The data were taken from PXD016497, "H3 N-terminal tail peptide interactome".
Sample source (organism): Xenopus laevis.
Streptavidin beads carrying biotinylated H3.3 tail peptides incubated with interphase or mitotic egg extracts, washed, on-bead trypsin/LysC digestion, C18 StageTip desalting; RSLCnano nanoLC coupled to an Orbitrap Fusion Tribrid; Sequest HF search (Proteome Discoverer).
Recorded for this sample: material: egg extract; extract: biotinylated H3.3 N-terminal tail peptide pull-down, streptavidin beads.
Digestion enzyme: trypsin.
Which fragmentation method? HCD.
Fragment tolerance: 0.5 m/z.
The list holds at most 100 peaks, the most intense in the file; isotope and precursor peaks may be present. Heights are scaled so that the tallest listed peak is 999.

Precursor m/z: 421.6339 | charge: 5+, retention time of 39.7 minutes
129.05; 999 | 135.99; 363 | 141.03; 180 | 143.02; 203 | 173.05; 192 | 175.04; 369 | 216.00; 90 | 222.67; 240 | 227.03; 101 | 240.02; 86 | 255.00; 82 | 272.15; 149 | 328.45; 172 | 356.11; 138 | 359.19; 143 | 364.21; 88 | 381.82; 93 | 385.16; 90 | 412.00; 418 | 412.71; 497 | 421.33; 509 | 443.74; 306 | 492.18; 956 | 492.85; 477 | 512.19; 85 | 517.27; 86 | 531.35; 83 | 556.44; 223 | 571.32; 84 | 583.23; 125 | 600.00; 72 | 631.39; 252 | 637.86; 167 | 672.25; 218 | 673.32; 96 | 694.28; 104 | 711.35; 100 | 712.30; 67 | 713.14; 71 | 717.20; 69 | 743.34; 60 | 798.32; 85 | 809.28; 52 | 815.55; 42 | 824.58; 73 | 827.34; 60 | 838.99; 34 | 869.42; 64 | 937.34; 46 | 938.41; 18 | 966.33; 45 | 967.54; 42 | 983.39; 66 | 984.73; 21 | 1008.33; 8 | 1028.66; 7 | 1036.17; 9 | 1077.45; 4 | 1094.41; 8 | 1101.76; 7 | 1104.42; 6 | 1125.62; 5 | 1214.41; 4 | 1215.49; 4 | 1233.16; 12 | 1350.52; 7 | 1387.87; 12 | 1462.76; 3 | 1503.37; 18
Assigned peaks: 175.04 y1; 222.67 y3++; 815.55 y6; 443.74 y7++; 983.39 y8; 556.44 y9++; 637.86 y10++; 1387.87 y11; 694.28 y11++; 838.99 y14++; 717.20 b7; 359.19 b7++; 798.32 y6-NH3; 869.42 y7-NH3; 143.02 a2; 272.15 a3 or b5++; 492.18 y8++ or y12+++; 135.99 Imm-Y
First choice: LGEKDSSLYKPALEELRR, 99%
Elemental formula: C92H154N26O30 | Monoisotopic mass: 2103.1324 Da | Precursor mass error: +0.3 ppm | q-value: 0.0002 | Observed mass: 2103.133 Da | Order not shown by the fragments: L1-K4, D5-S7, L13-E15, L16-R17